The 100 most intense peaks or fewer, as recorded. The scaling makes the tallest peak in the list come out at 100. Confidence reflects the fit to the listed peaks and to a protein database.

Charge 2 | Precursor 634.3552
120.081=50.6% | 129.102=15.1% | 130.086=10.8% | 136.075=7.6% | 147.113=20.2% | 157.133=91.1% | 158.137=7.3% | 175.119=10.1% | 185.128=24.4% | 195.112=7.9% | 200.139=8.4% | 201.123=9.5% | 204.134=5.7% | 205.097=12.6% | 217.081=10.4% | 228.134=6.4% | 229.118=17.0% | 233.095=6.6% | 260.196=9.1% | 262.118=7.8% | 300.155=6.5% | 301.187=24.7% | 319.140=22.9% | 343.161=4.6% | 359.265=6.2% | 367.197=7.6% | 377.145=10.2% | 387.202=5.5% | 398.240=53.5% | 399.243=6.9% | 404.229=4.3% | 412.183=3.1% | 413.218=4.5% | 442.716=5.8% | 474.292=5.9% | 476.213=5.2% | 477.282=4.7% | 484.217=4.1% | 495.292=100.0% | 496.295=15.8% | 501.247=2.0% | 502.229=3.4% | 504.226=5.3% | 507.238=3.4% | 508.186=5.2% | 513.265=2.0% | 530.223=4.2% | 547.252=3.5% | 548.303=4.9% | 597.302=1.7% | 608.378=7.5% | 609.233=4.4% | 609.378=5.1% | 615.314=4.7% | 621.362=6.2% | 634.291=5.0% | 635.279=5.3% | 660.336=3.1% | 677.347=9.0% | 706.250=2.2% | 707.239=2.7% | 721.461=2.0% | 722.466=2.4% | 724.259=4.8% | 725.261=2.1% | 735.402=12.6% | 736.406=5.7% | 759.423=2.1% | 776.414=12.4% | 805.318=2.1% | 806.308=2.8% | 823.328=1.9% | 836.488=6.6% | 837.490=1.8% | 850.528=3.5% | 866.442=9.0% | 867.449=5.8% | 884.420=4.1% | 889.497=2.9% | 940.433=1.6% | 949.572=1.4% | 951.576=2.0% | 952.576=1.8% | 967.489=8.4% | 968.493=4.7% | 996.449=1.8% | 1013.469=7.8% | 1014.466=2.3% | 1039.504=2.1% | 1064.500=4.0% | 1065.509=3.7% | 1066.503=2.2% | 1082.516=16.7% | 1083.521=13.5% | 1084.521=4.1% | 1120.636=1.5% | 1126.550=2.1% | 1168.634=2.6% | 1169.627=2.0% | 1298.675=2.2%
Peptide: FGNLDLLPPPGK (0.99)
Calculated monoisotopic mass: 1266.6972 Da; Precursor mass error: -1.1 ppm; Share of listed intensity explained: 47%; Backbone bonds with an ion: 11 of 11; Protein match: Cell cycle and apoptosis regulator protein 2 (CCAR2, Q8N163); Cleavage: one end was not made by the enzyme; Order not fixed by the main ion series: none
Explained peaks: 120.081 [imm. F], 129.102 [y1-18], 130.086 [y1-17], 147.113 [y1], 195.112 [internal PP], 200.139 [internal NL-28], 201.123 [internal LD-28], 204.134 [y2], 205.097 [b2], 228.134 [internal NL], 229.118 [internal LD], 301.187 [y3], 319.140 [b3], 343.161 [internal NLD], 398.240 [y4], 399.243 [y4 isotope], 495.292 [y5], 496.295 [y5 isotope], 530.223 [b5-17], 547.252 [b5], 608.378 [y6], 609.378 [y6 isotope], 660.336 [b6], 721.461 [y7], 836.488 [y8], 837.490 [y8 isotope], 949.572 [y9], 1120.636 [y11]

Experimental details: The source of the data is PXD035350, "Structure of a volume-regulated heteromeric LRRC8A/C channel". The study's record names Homo sapiens and Mus musculus. The peptides come from proteins digested with trypsin. The instrument was Orbitrap Exploris 480.